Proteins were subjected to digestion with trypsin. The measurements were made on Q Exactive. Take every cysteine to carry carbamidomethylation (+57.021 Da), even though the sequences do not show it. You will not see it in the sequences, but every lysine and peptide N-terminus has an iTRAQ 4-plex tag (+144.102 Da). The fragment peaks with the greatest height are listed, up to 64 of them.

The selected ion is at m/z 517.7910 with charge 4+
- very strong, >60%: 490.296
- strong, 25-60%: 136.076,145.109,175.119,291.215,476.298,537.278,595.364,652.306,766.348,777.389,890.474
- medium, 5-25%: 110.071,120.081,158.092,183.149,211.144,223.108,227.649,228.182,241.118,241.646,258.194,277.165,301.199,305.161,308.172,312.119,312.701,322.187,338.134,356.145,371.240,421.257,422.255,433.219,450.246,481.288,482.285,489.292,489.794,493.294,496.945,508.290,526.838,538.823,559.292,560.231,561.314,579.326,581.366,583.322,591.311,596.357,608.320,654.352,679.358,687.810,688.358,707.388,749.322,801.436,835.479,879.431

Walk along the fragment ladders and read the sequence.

The 4+ precursor at m/z 517.7910 corresponds to a neutral mass of 2067.135 Da.

y ions read from the C-terminal end; the starting point is water plus a proton (19.018):
y1 175.119: +156.101 = R
y2 322.187: +147.068 = F
y3 450.246: +128.059 = Q
y4 537.278: +87.032 = S
y5 652.306: +115.028 = D
y6 766.348: +114.042 = N
y7 879.431: +113.083 = L/I
Gap from the last y ion to MH+: 1188.71 = an unread stretch

Series: b; read from: N-terminus; start: a proton (1.007):
b1 308.172: +307.165 = Y with the terminal +144.10
b2 421.257: +113.085 = L/I
b3 508.290: +87.033 = S
b4 579.326: +71.036 = A
b5 707.388: +128.062 = Q

b 707.388 plus y 879.431 differs from the neutral mass plus two protons by 482.33 = an unread stretch

Combined: YLSAQ<gap 482.33>LNDSQFR. These steps give only the mass of each gap. Any L could be I.

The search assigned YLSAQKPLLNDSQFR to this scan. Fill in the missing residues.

482.33 Da is K[iTRAQ4plex]PL, whose residues add up to 482.334.
Whole peptide: calculated 2067.136 Da, measured 2067.135.

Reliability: near certain
Marked peaks: 120.081 = immonium F; 136.076 = immonium Y; 145.109 = cleaved tag; 158.092 = y1-NH3; 175.119 = y1; 183.149 = internal PL-CO; 211.144 = internal PL; 305.161 = y2-NH3; 308.172 = b1; 322.187 = y2; 421.257 = b2; 433.219 = y3-NH3; 450.246 = y3; 481.288 = b6-H2O++; 490.296 = b6++; 508.290 = b3; 537.278 = y4; 538.823 = b7++; 561.314 = b4-H2O; 579.326 = b4; 595.364 = b8++; 652.306 = y5; 707.388 = b5; 749.322 = y6-NH3; 766.348 = y6; 801.436 = b12-NH3++; 879.431 = y7